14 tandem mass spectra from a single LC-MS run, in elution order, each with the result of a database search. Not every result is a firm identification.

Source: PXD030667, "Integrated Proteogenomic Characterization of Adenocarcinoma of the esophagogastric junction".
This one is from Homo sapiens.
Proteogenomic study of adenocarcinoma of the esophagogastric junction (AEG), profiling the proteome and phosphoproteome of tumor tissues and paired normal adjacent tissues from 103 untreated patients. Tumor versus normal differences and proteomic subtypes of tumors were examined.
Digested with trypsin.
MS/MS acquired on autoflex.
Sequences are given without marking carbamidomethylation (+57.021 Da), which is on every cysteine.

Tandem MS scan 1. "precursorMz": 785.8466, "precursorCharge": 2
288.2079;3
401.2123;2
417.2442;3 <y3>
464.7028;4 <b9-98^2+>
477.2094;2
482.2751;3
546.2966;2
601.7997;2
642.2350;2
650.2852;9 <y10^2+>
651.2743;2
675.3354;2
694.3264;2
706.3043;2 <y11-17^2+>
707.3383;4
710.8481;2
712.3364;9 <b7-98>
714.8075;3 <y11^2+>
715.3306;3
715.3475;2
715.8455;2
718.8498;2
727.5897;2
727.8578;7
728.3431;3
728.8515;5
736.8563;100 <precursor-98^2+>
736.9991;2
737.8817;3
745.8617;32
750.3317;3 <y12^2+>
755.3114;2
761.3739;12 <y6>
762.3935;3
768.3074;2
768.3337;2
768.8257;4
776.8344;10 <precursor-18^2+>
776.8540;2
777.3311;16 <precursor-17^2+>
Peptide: AAETRNS[Phospho]SEQELR - moderate, 80%; AAET[Phospho]RNSSEQELR - very low, 15%
Same sequence; the site is what is uncertain.

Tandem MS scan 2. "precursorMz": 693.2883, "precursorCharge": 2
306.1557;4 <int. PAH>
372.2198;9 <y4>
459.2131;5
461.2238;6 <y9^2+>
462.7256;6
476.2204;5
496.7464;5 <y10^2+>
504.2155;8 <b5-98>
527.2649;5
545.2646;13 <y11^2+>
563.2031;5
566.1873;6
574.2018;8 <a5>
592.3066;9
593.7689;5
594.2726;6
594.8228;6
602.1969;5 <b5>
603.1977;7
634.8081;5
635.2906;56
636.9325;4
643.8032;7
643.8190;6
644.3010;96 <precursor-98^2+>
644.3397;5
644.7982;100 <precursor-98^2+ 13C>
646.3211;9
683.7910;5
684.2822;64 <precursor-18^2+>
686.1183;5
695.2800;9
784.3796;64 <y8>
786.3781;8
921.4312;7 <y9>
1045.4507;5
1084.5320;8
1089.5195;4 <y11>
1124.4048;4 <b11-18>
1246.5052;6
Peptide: ES[Phospho]PAHPEADGAPK - high, 90%
Elemental formula: C55H85N16O24P; Intensity explained: 66%; Residues whose order the peaks leave open: E1-S2, P6-D9, G10-K13

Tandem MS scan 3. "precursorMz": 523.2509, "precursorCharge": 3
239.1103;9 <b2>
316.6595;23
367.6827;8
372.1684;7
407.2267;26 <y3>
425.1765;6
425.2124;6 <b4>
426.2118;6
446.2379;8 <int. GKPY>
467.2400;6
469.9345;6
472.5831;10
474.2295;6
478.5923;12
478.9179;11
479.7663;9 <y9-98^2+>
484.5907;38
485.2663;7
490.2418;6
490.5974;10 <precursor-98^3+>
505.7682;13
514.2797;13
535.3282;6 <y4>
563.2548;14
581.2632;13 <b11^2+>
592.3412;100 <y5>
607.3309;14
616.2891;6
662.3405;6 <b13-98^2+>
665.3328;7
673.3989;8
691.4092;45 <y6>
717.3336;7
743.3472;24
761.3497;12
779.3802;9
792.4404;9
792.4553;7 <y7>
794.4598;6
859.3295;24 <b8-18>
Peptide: THSVSS[Phospho]PTVGKPYK - high, 90%; THSVS[Phospho]SPTVGKPYK - very low, 5%
Same sequence; the site is what is uncertain.
Elemental formula: C66H107N18O24P; Intensity explained: 48%; Residues whose order the peaks leave open: T1-H2, S3-V4, S5-P7, P12-K14

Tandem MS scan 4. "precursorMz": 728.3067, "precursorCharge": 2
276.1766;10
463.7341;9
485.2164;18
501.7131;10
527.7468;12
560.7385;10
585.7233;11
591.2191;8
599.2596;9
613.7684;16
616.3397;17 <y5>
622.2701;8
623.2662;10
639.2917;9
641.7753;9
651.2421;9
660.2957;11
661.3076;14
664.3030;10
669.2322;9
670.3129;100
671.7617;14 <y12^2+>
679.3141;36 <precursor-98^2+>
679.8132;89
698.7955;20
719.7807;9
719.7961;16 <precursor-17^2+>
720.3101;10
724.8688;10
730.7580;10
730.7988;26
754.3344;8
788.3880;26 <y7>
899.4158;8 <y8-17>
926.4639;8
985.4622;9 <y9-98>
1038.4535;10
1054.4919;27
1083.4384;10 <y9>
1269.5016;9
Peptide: IGDSS[Phospho]QGDNNLQK - moderate, 80%; IGDS[Phospho]SQGDNNLQK - very low, 5%
Same sequence; the site is what is uncertain.

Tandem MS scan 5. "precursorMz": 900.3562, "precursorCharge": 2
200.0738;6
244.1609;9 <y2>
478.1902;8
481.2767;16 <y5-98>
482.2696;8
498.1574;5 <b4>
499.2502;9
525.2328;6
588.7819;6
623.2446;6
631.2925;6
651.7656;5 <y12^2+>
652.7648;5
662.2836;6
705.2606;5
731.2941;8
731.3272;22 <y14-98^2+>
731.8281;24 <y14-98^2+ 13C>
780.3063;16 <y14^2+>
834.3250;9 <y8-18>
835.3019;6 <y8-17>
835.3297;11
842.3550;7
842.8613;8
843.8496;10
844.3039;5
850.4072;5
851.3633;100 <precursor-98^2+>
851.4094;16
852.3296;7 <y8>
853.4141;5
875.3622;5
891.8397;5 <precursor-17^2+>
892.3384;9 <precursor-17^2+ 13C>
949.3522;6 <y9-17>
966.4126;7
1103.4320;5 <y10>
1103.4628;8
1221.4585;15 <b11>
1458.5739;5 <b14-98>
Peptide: [Gln->pyro-Glu]-QEPCAQHNGSEPAS[Phospho]PK - high, 90%
Elemental formula: C70H107N22O30PS; Intensity explained: 62%; Residues whose order the peaks leave open: Q1-E2, P3-C4, A5-Q6, H7-N8, G9-E11, P12-S14, P15-K16

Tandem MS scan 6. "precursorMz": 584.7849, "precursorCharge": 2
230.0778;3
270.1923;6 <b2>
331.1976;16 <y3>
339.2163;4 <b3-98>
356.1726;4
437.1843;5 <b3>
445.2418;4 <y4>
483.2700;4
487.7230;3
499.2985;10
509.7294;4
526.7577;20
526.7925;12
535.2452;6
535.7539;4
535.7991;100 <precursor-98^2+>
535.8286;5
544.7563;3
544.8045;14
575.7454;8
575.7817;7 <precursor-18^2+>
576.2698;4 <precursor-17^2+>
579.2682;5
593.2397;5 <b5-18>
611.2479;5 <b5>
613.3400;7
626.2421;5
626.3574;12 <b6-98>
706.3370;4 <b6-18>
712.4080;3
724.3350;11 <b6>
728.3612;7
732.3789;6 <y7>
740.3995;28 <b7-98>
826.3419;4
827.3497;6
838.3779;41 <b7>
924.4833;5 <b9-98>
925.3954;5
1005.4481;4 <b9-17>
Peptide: RLS[Phospho]SSLNPSK - very high, 98%
Elemental formula: C45H82N15O19P; Intensity explained: 65%; Residues whose order the peaks leave open: R1-L2, P8-K10

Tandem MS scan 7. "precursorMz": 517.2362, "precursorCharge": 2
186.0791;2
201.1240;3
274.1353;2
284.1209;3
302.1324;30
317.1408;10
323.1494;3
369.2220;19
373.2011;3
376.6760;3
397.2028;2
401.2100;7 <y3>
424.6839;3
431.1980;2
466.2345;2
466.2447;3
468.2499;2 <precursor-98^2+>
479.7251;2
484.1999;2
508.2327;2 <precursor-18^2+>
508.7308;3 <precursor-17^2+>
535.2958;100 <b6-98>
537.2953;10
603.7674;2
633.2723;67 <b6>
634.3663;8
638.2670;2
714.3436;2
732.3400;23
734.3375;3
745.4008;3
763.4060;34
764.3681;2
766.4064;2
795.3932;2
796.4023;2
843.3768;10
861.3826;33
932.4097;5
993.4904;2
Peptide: S[Phospho]PGLTPEPR - very low, 35%; SPGLT[Phospho]PEPR - very low, 10%
Same sequence; the site is what is uncertain.

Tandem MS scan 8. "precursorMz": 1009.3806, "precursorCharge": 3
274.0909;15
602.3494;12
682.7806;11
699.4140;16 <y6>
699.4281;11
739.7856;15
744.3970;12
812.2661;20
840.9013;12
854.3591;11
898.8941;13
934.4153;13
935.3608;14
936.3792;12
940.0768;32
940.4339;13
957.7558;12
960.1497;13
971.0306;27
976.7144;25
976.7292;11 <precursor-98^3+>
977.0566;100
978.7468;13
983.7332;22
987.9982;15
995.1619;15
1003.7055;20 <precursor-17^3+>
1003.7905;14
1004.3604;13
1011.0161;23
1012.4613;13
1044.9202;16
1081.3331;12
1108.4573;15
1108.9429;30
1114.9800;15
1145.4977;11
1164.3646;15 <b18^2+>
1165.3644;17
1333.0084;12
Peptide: KDEETEESEYDS[Phospho]EHENS[Phospho]EPVTNIR - very low, 15%; KDEETEES[Phospho]EYDSEHENS[Phospho]EPVTNIR - very low, 10%; KDEETEESEY[Phospho]DSEHENS[Phospho]EPVTNIR - very low, 10%; KDEET[Phospho]EESEYDSEHENS[Phospho]EPVTNIR - very low, 10%
Same sequence; the site is what is uncertain.

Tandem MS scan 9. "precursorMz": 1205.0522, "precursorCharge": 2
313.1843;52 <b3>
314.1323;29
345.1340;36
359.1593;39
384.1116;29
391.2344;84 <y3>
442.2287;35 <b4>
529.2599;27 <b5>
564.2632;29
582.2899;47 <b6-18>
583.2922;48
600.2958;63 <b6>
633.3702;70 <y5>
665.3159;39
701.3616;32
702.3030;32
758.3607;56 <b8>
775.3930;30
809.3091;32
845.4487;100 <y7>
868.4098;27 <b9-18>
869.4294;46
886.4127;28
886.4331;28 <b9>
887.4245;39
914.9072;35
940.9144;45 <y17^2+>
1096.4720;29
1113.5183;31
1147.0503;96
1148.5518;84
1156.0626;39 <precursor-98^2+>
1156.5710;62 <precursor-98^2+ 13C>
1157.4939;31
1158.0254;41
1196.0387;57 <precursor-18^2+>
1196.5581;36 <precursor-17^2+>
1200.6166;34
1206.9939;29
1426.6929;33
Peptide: ALQESATGQPEPTSS[Phospho]PDNKPFK - moderate, 75%; ALQESATGQPEPTS[Phospho]SPDNKPFK - very low, 5%; ALQESATGQPEPT[Phospho]SSPDNKPFK - very low, 5%
Same sequence; the site is what is uncertain.

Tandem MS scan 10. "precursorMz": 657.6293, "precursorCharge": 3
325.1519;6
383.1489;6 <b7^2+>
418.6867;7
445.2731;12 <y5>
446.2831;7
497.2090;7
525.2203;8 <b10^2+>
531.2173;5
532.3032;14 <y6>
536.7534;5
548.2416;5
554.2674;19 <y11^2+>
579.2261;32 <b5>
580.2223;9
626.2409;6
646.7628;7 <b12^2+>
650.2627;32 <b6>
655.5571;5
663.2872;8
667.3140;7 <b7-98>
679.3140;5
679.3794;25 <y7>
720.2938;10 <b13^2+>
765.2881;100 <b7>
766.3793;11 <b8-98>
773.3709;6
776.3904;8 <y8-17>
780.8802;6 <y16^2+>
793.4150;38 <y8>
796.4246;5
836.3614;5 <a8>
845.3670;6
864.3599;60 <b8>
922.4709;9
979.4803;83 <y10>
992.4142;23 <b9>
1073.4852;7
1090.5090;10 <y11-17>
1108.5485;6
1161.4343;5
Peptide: RSS[Phospho]PAADVQGENFSGAAVK - moderate, 80%; RS[Phospho]SPAADVQGENFSGAAVK - very low, 20%
Same sequence; the site is what is uncertain.

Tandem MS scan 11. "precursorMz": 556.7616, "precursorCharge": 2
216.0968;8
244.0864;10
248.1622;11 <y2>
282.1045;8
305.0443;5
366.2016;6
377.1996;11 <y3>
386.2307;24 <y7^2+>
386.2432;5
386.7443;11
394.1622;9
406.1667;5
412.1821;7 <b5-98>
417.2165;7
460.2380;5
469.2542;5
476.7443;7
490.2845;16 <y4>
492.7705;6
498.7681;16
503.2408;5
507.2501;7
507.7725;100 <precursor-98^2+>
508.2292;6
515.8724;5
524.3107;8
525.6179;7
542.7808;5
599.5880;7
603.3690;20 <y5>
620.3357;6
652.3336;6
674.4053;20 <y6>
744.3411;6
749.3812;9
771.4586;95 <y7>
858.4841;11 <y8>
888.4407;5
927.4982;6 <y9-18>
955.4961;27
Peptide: S[Phospho]SSPALIETK - low, 50%; SS[Phospho]SPALIETK - very low, 35%; SSS[Phospho]PALIETK - very low, 15%
Same sequence; the site is what is uncertain.

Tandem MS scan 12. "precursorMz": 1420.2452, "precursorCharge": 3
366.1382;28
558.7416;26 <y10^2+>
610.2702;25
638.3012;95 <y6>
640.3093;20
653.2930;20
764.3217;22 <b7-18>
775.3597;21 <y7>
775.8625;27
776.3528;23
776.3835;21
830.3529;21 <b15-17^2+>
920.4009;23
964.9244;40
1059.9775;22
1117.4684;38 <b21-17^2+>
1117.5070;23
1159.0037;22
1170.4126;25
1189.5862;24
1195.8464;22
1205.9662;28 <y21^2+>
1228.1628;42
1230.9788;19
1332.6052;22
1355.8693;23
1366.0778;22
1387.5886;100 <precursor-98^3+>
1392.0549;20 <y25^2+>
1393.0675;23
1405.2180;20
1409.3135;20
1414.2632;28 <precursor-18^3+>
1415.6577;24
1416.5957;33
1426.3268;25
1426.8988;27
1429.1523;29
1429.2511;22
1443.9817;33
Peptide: [Gln->pyro-Glu]-QPQENTTHVEEVTEAGDSEGEQSYFVST[Phospho]PDEHPGGHDR - very low, 10%; [Gln->pyro-Glu]-QPQENTTHVEEVTEAGDS[Phospho]EGEQSYFVSTPDEHPGGHDR - very low, 10%; [Gln->pyro-Glu]-QPQENT[Phospho]THVEEVTEAGDSEGEQSYFVSTPDEHPGGHDR - very low, 10%; [Gln->pyro-Glu]-QPQENTTHVEEVTEAGDSEGEQS[Phospho]YFVSTPDEHPGGHDR - very low, 5%
Same sequence; the site is what is uncertain.

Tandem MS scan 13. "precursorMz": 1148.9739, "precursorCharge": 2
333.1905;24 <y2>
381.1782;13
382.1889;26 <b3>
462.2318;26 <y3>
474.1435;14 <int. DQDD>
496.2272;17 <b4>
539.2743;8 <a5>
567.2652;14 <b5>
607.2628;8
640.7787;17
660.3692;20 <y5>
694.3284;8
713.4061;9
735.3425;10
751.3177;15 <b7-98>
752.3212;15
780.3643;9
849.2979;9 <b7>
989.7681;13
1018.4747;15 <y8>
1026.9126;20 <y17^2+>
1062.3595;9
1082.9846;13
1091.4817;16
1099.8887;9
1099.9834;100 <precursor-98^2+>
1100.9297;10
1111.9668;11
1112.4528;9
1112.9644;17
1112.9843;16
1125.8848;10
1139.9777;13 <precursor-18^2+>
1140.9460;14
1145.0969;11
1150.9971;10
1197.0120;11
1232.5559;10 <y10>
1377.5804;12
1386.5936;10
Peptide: LMHNAS[Phospho]DSEVDQDDVVEWK - moderate, 80%; LMHNASDS[Phospho]EVDQDDVVEWK - very low, 15%
Same sequence; the site is what is uncertain.

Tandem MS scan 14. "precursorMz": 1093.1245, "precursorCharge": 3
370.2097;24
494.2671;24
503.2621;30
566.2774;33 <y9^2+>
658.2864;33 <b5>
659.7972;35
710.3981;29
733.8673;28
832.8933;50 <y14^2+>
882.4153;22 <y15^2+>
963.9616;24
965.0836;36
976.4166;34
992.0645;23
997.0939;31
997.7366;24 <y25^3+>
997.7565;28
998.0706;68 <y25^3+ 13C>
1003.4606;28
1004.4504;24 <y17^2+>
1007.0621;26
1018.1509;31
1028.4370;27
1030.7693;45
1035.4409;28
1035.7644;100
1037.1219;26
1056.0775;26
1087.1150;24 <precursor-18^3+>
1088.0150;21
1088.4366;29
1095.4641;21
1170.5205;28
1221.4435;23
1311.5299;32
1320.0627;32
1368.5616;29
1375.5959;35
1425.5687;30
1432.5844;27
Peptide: [Acetyl]-MLQQDS[Phospho]NDDTEDVSLFDAEEETTNRPR - low, 40%; [Acetyl]-MLQQDSNDDT[Phospho]EDVSLFDAEEETTNRPR - very low, 20%
Same sequence; the site is what is uncertain.